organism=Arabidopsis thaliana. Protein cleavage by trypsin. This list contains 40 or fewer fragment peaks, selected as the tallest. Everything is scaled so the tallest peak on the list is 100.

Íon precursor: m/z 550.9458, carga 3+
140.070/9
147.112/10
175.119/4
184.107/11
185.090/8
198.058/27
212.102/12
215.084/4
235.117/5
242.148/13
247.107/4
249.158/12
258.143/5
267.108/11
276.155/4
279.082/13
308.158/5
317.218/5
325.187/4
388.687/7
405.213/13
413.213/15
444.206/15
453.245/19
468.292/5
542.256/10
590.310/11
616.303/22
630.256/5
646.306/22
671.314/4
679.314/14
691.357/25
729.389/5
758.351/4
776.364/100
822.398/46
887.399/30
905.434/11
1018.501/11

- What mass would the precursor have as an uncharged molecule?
  With 1.00728 as the proton mass, (m/z − 1.00728) × 3 = 1649.816 Da.

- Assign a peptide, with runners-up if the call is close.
  QTIQYIQPHEHEK
Confidence in the match: very high, 99%

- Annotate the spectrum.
    147.112 y1
  276.155 y2
  413.213 y3
  542.256 y4
  679.314 y5
  776.364 y6
  388.687 y6²⁺
  258.143 y2-H2O
  758.351 y6-H2O
  887.399 y7-NH3
  444.206 y7-NH3²⁺
  646.306 y10-NH3²⁺
  212.102 b2-H2O
  325.187 b3-H2O
  453.245 b4-H2O
  616.303 b5-H2O
  729.389 b6-H2O
  235.117 internal PH
  242.148 internal IQ
  267.108 internal HE
  405.213 internal IQY

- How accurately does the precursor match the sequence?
  That is an error of -0.4 ppm, since the calculated m/z is 550.9460.

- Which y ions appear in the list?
  y1, y2, y3, y4, y5 and y6.

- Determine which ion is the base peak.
  That's y6 at m/z 776.364, in other words the last 6 residues (PHEHEK), charge 1+.

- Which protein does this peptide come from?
  RNA cytidine acetyltransferase 1 (At1g10490, Q9XIK4), residues 365 to 377; the same sequence is also encoded elsewhere (other genes: 7).